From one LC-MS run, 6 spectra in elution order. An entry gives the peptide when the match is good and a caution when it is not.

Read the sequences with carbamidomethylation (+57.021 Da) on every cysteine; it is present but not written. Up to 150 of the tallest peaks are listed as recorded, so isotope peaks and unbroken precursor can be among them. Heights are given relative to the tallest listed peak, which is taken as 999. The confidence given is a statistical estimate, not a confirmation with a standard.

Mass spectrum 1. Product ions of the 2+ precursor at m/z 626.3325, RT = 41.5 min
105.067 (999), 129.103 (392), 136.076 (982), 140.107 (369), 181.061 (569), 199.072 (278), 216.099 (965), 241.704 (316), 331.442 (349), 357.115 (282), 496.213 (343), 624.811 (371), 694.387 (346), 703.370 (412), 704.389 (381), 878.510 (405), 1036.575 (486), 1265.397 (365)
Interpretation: SQGTALEK(prop)YAK - 40%
Precursor neutral mass: 1250.650 Da
Annotated peaks: 136.08 (immonium Y) | 216.10 (b2) | 1036.58 (y9) | 878.51 (y7) | 129.10 (y1-18) | 694.39 (y5) | 199.07 (b2-17)

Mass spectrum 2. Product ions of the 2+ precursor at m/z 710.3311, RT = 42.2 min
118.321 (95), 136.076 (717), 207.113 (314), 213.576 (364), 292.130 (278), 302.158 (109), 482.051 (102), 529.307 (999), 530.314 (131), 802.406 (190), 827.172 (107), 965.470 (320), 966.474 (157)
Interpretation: AYGYYTGDPSK(ac)R - 90%
Intensity explained: 80%
Precursor neutral mass: 1418.648 Da
Annotated peaks: 529.31 (y4) | 136.08 (immonium Y) | 965.47 (y8) | 207.11 (a2) | 292.13 (b3) | 802.41 (y7) | 966.47 (y8 13C) | 530.31 (y4 13C)

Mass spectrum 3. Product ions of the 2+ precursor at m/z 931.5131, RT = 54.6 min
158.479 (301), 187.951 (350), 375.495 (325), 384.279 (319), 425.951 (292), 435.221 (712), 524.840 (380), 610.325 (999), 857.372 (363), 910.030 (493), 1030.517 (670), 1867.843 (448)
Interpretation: ITGYIIK(ac)YEKPGSPPR via the M+1 peak - 40%
Precursor neutral mass: 1861.012 Da (M+1 peak)
Annotated peaks: 610.33 (y6) | 435.22 (b4) | 1030.52 (y9)

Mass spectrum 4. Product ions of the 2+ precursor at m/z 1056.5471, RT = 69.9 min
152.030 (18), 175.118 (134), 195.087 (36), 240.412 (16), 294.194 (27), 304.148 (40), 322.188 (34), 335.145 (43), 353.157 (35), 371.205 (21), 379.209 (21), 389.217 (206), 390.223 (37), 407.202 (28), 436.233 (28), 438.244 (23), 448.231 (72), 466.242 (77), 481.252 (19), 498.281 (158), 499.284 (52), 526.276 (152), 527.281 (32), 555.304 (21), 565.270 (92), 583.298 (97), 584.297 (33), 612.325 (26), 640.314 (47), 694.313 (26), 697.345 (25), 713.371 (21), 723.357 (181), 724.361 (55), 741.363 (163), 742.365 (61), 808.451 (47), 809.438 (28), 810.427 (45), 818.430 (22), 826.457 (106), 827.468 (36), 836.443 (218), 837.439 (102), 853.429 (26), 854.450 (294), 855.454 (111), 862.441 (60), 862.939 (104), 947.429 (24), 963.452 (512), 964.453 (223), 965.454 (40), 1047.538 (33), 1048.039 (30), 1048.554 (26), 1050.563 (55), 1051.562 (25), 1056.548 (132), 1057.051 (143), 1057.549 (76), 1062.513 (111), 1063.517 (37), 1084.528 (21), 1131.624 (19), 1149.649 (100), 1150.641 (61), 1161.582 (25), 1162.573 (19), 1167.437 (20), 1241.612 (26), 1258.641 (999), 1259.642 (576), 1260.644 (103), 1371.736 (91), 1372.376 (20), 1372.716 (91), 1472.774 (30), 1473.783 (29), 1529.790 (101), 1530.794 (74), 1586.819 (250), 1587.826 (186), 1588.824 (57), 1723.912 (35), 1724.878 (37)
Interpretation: FGK(prop)HGGTIPVVPTAEFQDR - 90%
Intensity explained: 88%
Precursor neutral mass: 2111.080 Da
Annotated peaks: 1258.64 (y11) | 1259.64 (y11 13C) | 963.45 (y8) | 854.45 (b8) | 1586.82 (y15) | 964.45 (y8 13C) | 836.44 (b8-18) | 389.22 (b3) | 1587.83 (y15 13C) | 723.36 (b7-18) | 741.36 (b7) | 498.28 (a4) | 526.28 (b4) | 1057.05 (p^2 13C) | 175.12 (y1) | 1056.55 (p^2) | 1062.51 (y9) | 855.45 (b8 13C) | 826.46 (a8) | 862.94 (y16^2 13C) | 1260.64 (y11 13C2) | 837.44 (b8-18 13C) | 1529.79 (y14) | 1149.65 (b11) | 583.30 (b5) | 565.27 (y4) | 1371.74 (y12) | 1057.55 (p^2 13C2) | 1530.79 (y14 13C) | 742.37 (b7 13C) | 862.44 (y16^2) | 1588.82 (y15 13C2) | 1050.56 (b10) | 724.36 (b7-18 13C) | 499.28 (a4 13C) | 640.31 (b6) | 965.45 (y8 13C2) | 1063.52 (y9 13C) | 390.22 (b3 13C) | 195.09 (internal HG) | 353.16 (internal HGGT) | 322.19 (internal K(prop)H) | 1047.54 (p-18^2) | 584.30 (b5 13C) | 527.28 (b4 13C) | 1048.04 (p-18^2 13C) | 1472.77 (y13) | 1473.78 (y13 13C) | 294.19 (internal K(prop)H-28) | 694.31 (y5) | 612.33 (a6) | 1241.61 (y11-17) | 853.43 (y16-18^2) | 1161.58 (y10) | 1051.56 (b10 13C) | 713.37 (a7) | 555.30 (a5) | 371.21 (b3-18) | 379.21 (internal GK(prop)H) | 1131.62 (b11-18)

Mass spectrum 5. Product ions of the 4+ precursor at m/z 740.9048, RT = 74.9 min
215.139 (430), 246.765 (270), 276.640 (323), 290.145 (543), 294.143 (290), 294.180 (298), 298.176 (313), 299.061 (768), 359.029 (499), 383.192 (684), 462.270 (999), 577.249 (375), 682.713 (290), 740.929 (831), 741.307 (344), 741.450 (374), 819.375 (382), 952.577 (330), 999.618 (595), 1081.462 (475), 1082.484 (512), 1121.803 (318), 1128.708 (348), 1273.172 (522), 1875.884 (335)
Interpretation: TITVSQDEGVRPSTTMQGLAKLK(prop)PAFK via the M+1 peak - 20%; alternatively TITVSQDEGVRPSTTMQGLAK(prop)LKPAFK via the M+1 peak - 20%
Precursor neutral mass: 2959.590 Da (M+1 peak)
Annotated peaks, taking the likeliest candidate: 462.27 (y4) | 1273.17 (y23^2) | 215.14 (b2) | 1128.71 (y10) | 298.18 (b3-18) | 294.18 (y2)

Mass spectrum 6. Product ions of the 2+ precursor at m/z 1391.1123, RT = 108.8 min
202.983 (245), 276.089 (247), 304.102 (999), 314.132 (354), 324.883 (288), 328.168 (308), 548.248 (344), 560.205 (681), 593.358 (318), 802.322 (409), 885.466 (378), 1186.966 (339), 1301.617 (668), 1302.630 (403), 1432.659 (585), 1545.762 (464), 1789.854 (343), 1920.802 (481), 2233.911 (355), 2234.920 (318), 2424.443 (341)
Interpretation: MTLSDPSEMDELMSEEAYEK(prop)YVK - 35%
Precursor neutral mass: 2780.210 Da
Annotated peaks: 1301.62 (y10) | 1432.66 (y11) | 1545.76 (y12) | 1302.63 (y10 13C) | 885.47 (y6) | 314.13 (internal PSE) | 548.25 (b5) | 1789.85 (y14) | 1186.97 (b20^2) | 593.36 (y4) | 328.17 (b3-18)

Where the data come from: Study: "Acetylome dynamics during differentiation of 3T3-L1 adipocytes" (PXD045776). Derived from Mus musculus. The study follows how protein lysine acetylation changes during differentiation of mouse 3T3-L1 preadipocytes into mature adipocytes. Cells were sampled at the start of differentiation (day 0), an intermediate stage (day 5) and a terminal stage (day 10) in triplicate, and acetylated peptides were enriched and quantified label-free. Sample details: strain: 3T3-L1; material: differentiating adipocyte cells; extract: acetyl-lysine peptide immunoaffinity enrichment. Cleavage enzyme: trypsin. Tandem mass spectra were obtained on Q Exactive HF.